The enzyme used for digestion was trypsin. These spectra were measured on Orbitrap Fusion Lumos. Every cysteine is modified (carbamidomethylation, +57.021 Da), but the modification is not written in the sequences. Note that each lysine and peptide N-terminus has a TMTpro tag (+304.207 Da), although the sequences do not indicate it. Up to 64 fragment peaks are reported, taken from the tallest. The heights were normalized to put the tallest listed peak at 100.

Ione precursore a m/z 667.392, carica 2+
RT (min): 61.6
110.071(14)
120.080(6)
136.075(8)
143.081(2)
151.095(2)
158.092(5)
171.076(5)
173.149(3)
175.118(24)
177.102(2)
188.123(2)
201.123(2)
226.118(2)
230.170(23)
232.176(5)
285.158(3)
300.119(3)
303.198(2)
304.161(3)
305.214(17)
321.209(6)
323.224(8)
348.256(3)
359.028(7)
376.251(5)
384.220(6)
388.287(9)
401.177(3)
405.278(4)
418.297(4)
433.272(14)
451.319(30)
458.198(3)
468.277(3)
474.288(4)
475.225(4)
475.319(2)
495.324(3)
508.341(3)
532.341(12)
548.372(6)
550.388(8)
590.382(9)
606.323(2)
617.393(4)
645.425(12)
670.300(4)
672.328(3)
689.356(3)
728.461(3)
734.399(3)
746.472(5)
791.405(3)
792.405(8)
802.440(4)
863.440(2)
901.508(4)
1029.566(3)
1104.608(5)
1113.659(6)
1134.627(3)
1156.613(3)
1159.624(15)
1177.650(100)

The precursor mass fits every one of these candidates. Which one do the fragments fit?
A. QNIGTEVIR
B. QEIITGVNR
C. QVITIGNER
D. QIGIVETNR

C fits best.

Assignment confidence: confident
Ions assigned: [(158.092, "y1-NH3"), (175.118, "y1"), (285.158, "IGN internal"), (304.161, "y2"), (305.214, "whole tag"), (401.177, "y3-NH3"), (405.278, "a1"), (433.272, "b1"), (458.198, "y4-NH3"), (475.225, "y4"), (532.341, "b2"), (645.425, "b3"), (672.328, "y6-NH3"), (689.356, "y6"), (728.461, "b4-H2O"), (746.472, "b4"), (802.440, "y7"), (901.508, "y8")]